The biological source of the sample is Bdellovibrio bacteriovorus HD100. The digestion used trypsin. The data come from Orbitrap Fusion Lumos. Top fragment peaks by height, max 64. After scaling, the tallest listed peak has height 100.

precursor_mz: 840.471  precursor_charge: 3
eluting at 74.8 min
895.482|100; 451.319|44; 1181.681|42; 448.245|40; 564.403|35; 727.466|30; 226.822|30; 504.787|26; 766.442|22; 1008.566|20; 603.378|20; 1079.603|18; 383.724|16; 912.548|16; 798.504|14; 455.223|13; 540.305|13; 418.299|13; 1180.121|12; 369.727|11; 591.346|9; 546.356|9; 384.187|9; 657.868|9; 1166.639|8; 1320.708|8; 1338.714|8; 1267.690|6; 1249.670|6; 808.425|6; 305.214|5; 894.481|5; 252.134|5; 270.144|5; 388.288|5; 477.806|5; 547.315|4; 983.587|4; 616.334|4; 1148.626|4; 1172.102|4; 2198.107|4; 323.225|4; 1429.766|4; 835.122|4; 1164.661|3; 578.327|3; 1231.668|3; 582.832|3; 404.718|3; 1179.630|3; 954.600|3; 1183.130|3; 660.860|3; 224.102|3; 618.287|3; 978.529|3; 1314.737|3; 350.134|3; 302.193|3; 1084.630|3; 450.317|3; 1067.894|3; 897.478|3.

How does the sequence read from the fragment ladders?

The neutral mass of the precursor (m/z 840.471, 3+) is 2518.391 Da.

y series from the C-terminal end, starting value H2O + H+ (19.018):
y1 451.319: +432.301 = K(+304.21)
y2 564.403: +113.084 = L/I
y3 727.466: +163.063 = Y
y4 798.504: +71.038 = A
y5 912.548: +114.044 = N
y6 983.587: +71.039 = A
y7 1084.630: +101.043 = T
y8 1181.681: +97.051 = P
Last y ion to whole peptide (MH+): 1337.72 = an unassigned stretch

b ladder from the N-terminus, baseline proton = 1.007:
b1 418.299: +417.292 = L/I with the terminal +304.21
b2 546.356: +128.057 = Q
b3 603.378: +57.022 = G
b4 766.442: +163.064 = Y
b5 895.482: +129.040 = E
b6 1008.566: +113.084 = L/I
b7 1079.603: +71.037 = A
b8 1166.639: +87.036 = S
b9 1267.690: +101.051 = T
b10 1338.714: +71.024 = A

With a calculated mass of 2518.393 Da, [+304.2071]-IQGYEIASTAPTANAYLK[+304.2071] is the matched peptide. The mass differences alone cannot distinguish L from I.

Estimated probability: 99%
Peaks accounted for: 451.319 y1 | 564.403 y2 | 727.466 y3 | 798.504 y4 | 912.548 y5 | 983.587 y6 | 1084.630 y7 | 1181.681 y8 | 591.346 y8 2+ | 418.299 b1 | 546.356 b2 | 603.378 b3 | 766.442 b4 | 895.482 b5 | 1008.566 b6 | 1079.603 b7 | 1166.639 b8 | 1267.690 b9 | 1338.714 b10 | 1164.661 y8-NH3 | 582.832 y8-NH3 2+ | 978.529 y16-H2O 2+ | 1148.626 b8-H2O | 1249.670 b9-H2O | 1320.708 b10-H2O | 252.134 internal TAP-H2O | 270.144 internal TAP | 350.134 internal GYE | 384.187 internal PTAN | 455.223 internal PTANA | 618.287 internal PTANAY | 305.214 intact tag